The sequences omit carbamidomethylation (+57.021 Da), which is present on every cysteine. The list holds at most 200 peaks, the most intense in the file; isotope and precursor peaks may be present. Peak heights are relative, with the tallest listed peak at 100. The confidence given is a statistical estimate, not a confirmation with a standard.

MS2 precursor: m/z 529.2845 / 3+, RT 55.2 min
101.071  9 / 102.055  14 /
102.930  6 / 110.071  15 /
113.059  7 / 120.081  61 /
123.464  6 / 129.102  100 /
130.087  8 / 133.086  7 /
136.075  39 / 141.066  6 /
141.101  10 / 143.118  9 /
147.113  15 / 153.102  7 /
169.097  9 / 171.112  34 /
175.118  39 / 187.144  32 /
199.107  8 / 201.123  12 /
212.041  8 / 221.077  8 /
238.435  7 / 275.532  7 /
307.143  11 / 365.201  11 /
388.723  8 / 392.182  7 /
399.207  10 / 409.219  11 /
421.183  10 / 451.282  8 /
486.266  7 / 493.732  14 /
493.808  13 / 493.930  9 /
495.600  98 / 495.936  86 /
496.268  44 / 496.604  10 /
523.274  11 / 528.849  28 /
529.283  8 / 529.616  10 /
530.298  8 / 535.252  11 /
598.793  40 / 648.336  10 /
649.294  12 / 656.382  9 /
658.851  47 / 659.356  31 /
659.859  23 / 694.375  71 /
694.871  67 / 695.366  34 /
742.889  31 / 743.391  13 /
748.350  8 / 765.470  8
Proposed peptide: TPAAVRELVLDNCK [confident, 99%]
Chemical formula: C67H116N20O22S; Share of listed intensity explained: 60%; Bonds covered: 7 of 13; Measured neutral mass: 1584.832 Da
Labelled peaks:
m/z 147.113: y1
m/z 307.143: y2
m/z 421.183: y3
m/z 649.294: y5
m/z 658.851: y11²⁺
m/z 694.375: y12²⁺
m/z 742.889: y13²⁺
m/z 495.600: y13³⁺
m/z 199.107: b2
m/z 129.102: y1-H2O
m/z 130.087: y1-NH3
m/z 171.112: a2
m/z 523.274: p-H2O³⁺
m/z 529.283: p³⁺
m/z 102.055: E immonium
m/z 495.936: y13³⁺ isotope
m/z 496.268: y13³⁺ 2nd isotope
m/z 496.604: y13³⁺ 3rd isotope
m/z 529.616: p³⁺ isotope
m/z 659.356: y11²⁺ isotope
m/z 659.859: y11²⁺ 2nd isotope
m/z 694.871: y12²⁺ isotope
m/z 695.366: y12²⁺ 2nd isotope
m/z 743.391: y13²⁺ isotope

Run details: Sample: Homo sapiens. Sample conditions: clinical group: acute myeloid leukemia; method: Q Exactive LC-MS/MS. Proteins were proteolysed with trypsin. Fragmentation = HCD.